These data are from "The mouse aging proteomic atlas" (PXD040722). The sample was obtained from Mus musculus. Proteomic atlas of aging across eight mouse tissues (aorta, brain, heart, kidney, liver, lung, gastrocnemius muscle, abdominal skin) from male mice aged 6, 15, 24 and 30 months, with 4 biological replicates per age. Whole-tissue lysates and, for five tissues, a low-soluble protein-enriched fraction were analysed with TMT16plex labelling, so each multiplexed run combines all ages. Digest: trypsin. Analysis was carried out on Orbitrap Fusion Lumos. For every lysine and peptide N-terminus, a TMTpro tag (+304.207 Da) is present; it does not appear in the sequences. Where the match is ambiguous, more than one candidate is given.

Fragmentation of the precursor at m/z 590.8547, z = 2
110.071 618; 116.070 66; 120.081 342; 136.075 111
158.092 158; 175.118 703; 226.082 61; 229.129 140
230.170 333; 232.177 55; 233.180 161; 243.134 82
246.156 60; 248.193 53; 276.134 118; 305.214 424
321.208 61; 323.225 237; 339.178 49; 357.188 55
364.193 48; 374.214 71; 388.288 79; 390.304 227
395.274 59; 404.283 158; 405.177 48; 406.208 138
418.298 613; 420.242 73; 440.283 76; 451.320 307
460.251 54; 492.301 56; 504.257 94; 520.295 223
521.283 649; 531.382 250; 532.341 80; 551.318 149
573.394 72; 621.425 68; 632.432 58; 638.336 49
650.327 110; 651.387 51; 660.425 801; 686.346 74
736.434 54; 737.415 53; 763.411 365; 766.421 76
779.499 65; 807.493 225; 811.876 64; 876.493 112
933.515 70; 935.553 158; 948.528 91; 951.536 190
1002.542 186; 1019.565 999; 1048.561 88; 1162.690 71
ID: IIEFQAR, very high, 99%
PTMs: only the fixed ones
Molecular formula: C48[13C]7H90N12[15N]2O14
Share of listed intensity explained: 51%
Bonds covered: 6 of 6
Organism: Mus musculus
Neutral mass: 1179.695 Da
Order taken from the database: none
Peak annotations: {"175.118": "y1", "246.156": "y2", "374.214": "y3", "521.283": "y4", "650.327": "y5", "763.411": "y6", "418.298": "b1", "531.382": "b2", "660.425": "b3", "807.493": "b4", "935.553": "b5", "158.092": "y1-17", "229.129": "y2-17", "357.188": "y3-17", "504.257": "y4-17", "390.304": "a1", "632.432": "a3", "779.499": "a4", "243.134": "internal-IE", "276.134": "internal-FQ", "405.177": "internal-EFQ", "120.081": "imm(F)", "305.214": "intact tag"}